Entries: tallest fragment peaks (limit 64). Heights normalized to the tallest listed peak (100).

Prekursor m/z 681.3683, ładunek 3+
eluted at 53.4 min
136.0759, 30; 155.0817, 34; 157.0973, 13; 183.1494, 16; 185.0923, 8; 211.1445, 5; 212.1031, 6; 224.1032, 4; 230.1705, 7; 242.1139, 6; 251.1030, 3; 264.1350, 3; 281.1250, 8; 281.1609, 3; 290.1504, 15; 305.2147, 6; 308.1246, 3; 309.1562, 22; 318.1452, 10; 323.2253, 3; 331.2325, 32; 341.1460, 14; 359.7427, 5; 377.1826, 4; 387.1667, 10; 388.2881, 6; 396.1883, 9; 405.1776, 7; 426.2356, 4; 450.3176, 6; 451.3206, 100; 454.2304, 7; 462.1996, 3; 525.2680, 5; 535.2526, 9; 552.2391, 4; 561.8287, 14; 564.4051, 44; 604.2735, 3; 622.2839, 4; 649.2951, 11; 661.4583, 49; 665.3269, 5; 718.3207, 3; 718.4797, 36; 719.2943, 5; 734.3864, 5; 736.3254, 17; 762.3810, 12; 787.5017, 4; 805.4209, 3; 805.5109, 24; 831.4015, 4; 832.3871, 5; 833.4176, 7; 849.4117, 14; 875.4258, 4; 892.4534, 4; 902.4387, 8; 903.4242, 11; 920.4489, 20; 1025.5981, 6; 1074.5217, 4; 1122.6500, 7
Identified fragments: {"y1": 451.32, "y2": 564.41, "y3": 661.46, "y3(2+)": 331.23, "y4": 718.48, "y4(2+)": 359.74, "y5": 805.51, "y7": 1025.60, "y8": 1122.65, "y8(2+)": 561.83, "b2": 185.09, "b4": 396.19, "b6": 622.28, "b7": 736.33, "b8": 849.41, "b9": 920.45, "b11": 1074.52, "y5-H2O": 787.50, "b3-H2O": 264.14, "b6-H2O": 604.27, "b7-H2O": 718.32, "b7-NH3": 719.29, "b8-H2O": 831.40, "b8-NH3": 832.39, "b9-H2O": 902.44, "b9-NH3": 903.42, "a2": 157.10, "a9": 892.45, "PG internal": 155.08, "PL-CO internal": 183.15, "PL internal": 211.14, "PN internal": 212.10, "SGP-H2O internal": 224.10, "SGP internal": 242.11, "YS internal": 251.10, "GYS internal": 308.12, "PPN internal": 309.16, "PGY internal": 318.15, "NPE internal": 341.15, "PGYS internal": 405.18, "PENI internal": 454.23, "PGYSG internal": 462.20, "PENIA internal": 525.27, "PPNPE internal": 535.25, "PNPEN internal": 552.24, "PPNPEN internal": 649.30, "PNPENI internal": 665.33, "imm(Y)": 136.08, "cleaved tag": 305.21}
Call: SPPNPENIAPGYSGPLK[TMTpro] (almost certain, 99%)
Modifications: a TMTpro tag on K17
Calculated mass: 2041.0805 Da
Share of listed intensity explained: 87%
Cleavages seen: 13 of 16
Protein: Myozenin-2 (Myoz2, Q9JJW5)
Location: 116-132

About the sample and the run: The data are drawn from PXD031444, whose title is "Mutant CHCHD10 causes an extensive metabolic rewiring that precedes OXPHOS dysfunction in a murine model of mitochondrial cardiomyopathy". Species of origin: Mus musculus. The sample: material: heart. Protease: trypsin. Spectra were acquired by HCD fragmentation; the instrument was Orbitrap Fusion Lumos.